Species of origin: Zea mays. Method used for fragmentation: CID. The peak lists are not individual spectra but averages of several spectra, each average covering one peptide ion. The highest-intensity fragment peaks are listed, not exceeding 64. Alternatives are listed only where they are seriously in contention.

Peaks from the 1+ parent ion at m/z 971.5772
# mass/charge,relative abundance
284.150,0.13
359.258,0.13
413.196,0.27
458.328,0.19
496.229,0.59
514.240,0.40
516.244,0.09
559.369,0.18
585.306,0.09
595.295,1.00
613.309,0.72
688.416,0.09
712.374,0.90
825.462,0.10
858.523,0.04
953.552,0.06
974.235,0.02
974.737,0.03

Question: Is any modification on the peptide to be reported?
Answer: Yes. To be listed: acetylation on the N-terminus.

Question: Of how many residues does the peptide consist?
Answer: A total of 9 residues.

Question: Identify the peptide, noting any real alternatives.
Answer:
* [Acetyl]-AAVETVVLK | 99%

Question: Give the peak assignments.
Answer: {"b3": 284.150, "y3": 359.258, "b4": 413.196, "y4": 458.328, "b5-H2O": 496.229, "b5": 514.240, "y5": 559.369, "a6": 585.306, "b6-H2O": 595.295, "b6": 613.309, "y6": 688.416, "b7": 712.374, "b8": 825.462, "y8": 858.523, "precursor-H2O": 953.552}

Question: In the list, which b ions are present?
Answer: b3, b4, b5, b6, b7 and b8.